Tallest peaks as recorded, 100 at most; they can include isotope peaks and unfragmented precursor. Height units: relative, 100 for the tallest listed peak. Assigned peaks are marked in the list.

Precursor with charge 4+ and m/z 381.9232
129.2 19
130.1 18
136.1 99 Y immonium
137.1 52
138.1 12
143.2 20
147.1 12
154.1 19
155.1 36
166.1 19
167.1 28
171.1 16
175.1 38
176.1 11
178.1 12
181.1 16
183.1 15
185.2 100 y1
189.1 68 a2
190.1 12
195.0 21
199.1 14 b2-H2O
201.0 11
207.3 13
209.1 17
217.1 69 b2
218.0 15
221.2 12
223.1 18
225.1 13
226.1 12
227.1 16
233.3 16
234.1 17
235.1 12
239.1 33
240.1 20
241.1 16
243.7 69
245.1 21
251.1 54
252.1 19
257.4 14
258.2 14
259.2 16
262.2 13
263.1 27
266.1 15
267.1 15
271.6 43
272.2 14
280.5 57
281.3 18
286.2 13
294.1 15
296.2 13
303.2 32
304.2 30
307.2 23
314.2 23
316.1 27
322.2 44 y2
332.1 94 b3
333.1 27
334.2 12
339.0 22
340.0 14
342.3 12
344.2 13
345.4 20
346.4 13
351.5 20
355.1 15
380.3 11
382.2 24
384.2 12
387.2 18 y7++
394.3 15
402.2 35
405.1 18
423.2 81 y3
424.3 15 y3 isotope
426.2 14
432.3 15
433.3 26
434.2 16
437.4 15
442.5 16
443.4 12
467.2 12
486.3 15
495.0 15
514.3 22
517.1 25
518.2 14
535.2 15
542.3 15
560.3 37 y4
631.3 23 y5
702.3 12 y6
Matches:
#1 SEDYEQAAAHTHR[Label:13C(6)15N(4)]: 99%
Chemical formula: C56[13C]6H91N17[15N]4O24; Mass error: +0.6 ppm; Explained intensity: 28%; Protein: Conserved oligomeric Golgi complex subunit 4 (COG4, Q9H9E3); Observed mass: 1523.664 Da; Order taken from the database: S1-E2, Y4-Q6

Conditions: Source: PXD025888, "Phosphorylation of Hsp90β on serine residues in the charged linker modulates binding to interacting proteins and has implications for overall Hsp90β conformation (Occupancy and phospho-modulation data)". The sample was sourced from Homo sapiens. Instrument for these spectra: Orbitrap Fusion. Fragment masses are of low resolution, good to about 0.5 m/z.